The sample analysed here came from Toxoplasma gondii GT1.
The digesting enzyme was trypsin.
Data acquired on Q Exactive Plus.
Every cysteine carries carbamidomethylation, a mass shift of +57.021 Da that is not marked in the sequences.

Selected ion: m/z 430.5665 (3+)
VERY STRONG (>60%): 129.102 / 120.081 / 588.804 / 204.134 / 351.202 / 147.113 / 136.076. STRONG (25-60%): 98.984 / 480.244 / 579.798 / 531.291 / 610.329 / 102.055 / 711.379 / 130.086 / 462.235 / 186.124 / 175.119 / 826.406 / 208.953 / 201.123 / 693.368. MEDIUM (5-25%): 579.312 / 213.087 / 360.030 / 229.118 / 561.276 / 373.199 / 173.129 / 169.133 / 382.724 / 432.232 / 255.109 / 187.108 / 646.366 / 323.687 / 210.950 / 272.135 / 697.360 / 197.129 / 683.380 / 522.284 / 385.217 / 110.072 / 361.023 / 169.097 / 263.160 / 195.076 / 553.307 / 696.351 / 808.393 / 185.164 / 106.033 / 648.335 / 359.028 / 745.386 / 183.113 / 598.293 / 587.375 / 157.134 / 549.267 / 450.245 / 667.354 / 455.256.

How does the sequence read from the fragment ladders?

The precursor sits at m/z 430.5665 with charge 3+, so the neutral mass is 1288.678 Da.

From the C-terminus, the y series, with water plus one proton (19.018) as its origin:
y1 147.113: +128.095 = K
y2 204.134: +57.021 = G
y3 351.202: +147.068 = F
y4 480.244: +129.042 = E
y5 579.312: +99.068 = V
Delta (MH+ - last y): 710.37 = residues not identified by this step

b series, N-terminal end first, starting from the mass of a proton (1.007):
b2 229.118: +228.111 = a gap (could be D + L/I, or E + V, or M + P, in either order)
b3 385.217: +156.099 = R
b5 553.307: +168.090 = a gap (could be A + P, in either order)
b6 610.329: +57.022 = G
b7 711.379: +101.050 = T

From these steps alone: (228.111 Da)R(168.090 Da)GTVEFGK.

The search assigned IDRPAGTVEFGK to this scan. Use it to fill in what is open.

228.111 = ID (calculated 228.111)
168.090 = PA (calculated 168.090)
Whole peptide: calculated 1288.678 Da, measured 1288.678.

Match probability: 99%
Matched peaks:
102.055	Imm-E
120.081	Imm-F
129.102	y(1)-18
130.086	y(1)-17
147.113	y(1)
169.097	internal PA
186.124	y(2)-18
187.108	y(2)-17
201.123	a(2)
204.134	y(2)
229.118	b(2)
272.135	internal DR
351.202	y(3)
385.217	b(3)
462.235	y(4)-18
480.244	y(4)
522.284	y(10)-18^2+
531.291	y(10)^2+
553.307	b(5)
579.312	y(5)
579.798	y(11)-18^2+
588.804	y(11)^2+
610.329	b(6)
683.380	a(7)
693.368	b(7)-18
711.379	b(7)